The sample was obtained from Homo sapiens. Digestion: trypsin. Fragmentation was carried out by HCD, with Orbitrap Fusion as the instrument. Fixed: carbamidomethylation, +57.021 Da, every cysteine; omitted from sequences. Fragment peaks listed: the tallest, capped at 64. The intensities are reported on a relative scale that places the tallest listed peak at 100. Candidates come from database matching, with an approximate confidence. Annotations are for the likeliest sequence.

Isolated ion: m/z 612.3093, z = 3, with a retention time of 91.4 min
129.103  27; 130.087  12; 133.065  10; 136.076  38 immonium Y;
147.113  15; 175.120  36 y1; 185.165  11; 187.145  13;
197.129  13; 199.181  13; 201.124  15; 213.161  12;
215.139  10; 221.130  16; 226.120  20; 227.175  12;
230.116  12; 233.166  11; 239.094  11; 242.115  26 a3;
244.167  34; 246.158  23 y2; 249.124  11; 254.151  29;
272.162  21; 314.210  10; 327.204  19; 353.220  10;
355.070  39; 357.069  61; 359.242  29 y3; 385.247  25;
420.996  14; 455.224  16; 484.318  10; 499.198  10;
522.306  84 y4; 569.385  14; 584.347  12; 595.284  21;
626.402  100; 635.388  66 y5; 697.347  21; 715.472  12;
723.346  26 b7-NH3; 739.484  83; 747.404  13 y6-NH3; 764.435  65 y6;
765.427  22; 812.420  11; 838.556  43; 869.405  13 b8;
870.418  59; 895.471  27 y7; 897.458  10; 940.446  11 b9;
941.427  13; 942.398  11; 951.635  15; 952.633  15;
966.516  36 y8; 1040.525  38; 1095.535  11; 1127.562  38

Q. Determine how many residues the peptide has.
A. Its length is 16 residues.

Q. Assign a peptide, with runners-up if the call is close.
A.
1. GDPQTQLEAMELYLAR (0.99)

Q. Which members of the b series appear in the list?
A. b8 and b9.

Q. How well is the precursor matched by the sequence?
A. The m/z should be 612.3050 in theory, so the error is +7.1 ppm.

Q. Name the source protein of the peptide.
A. Folylpolyglutamate synthase, mitochondrial (FPGS, Q05932), residues 70 to 85.

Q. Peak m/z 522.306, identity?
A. The signal at m/z 522.306 is annotated y4: the last 4 residues (YLAR), charge 1+.